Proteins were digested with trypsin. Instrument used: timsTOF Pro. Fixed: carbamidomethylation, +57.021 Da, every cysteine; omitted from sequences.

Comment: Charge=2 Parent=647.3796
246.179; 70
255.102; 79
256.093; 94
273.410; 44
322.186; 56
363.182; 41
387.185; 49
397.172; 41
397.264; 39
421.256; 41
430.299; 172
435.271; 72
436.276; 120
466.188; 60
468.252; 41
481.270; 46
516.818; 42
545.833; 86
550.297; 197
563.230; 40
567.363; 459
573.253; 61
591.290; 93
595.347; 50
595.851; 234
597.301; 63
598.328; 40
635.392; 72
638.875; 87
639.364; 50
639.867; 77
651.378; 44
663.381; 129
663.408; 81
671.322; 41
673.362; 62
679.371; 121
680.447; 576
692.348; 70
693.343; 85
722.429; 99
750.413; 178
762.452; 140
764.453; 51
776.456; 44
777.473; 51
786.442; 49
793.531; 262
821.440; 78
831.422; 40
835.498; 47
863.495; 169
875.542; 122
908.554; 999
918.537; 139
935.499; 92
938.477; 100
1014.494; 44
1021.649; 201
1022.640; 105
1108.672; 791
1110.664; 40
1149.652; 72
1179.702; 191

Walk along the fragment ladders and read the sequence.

Since the precursor at m/z 647.3796 has charge 2+, its neutral mass is 1292.745 Da.

The y series goes from the C-terminus, and its starting value is water plus a proton (19.018):
y2 246.179: +227.161 = perhaps K + V (order unknown)
y4 430.299: +184.120 = perhaps A + L/I (order unknown)
y5 567.363: +137.064 = H
y6 680.447: +113.084 = L/I
y7 793.531: +113.084 = L/I
y8 908.554: +115.023 = D
y9 1021.649: +113.095 = L/I
y10 1108.672: +87.023 = S
y11 1179.702: +71.030 = A
Remaining mass between the last y ion and MH+: 114.05 = N

Together the steps give NASLDLLH<184.120><227.161>, with each open stretch written as its mass. Mass does not tell L from I, so L stands for either.

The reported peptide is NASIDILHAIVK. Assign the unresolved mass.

AI accounts for the 184.120 gap (calc. 184.121).
VK accounts for the 227.161 gap (calc. 227.163).
Whole peptide: calculated 1292.745 Da, measured 1292.745.

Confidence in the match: very strong
Marked peaks:
  246.179 y2
  256.093 b3-NH3
  322.186 LHA internal
  387.185 ASID internal
  397.264 y7++
  421.256 HAIV internal
  430.299 y4
  435.271 ILHA internal
  468.252 b9++
  545.833 y10-H2O++
  567.363 y5
  638.875 prec-NH3++
  663.408 y6-NH3
  680.447 y6
  793.531 y7
  908.554 y8
  935.499 b9
  1021.649 y9
  1108.672 y10
  1179.702 y11